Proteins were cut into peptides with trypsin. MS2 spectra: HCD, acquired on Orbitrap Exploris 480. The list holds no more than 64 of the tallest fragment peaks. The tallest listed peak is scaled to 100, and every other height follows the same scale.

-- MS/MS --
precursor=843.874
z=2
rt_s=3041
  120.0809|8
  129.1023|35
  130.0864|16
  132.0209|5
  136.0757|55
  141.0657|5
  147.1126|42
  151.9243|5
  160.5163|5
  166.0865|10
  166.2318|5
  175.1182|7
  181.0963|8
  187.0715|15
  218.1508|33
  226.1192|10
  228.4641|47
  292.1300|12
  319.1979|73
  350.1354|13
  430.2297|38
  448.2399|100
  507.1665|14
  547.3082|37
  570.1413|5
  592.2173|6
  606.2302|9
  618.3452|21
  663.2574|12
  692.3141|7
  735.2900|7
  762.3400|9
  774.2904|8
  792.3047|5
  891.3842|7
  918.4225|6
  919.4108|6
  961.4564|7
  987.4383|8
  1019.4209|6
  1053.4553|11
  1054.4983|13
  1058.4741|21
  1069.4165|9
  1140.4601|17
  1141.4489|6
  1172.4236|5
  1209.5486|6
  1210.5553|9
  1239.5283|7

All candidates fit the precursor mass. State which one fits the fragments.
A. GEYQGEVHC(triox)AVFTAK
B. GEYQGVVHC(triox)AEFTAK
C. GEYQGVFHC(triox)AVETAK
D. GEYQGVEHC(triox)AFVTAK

Option C. How many b and y ions does each candidate match? 7 for A, 8 for B, 15 for C and 8 for D.

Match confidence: 90%
Fragment annotation:
147.1126  y1 +K
218.1508  y2 +A
319.1979  y3 +T
448.2399  y4 +E
547.3082  y5 +V
618.3452  y6 +A
1053.4553  y9 +FHC(triox)
1209.5486  y11 +GV
187.0715  b2 +GE
350.1354  b3 +Y
918.4225  b8
1069.4165  b9 +C(triox)
1140.4601  b10 +A
1239.5283  b11 +V
735.2900  b13²⁺ +ET
129.1023  y1-H2O
130.0864  y1-NH3
430.2297  y4-H2O
292.1300  internal YQ
507.1665  internal FHC(triox)A
120.0809  immonium F
136.0757  immonium Y
1210.5553  y11 M+1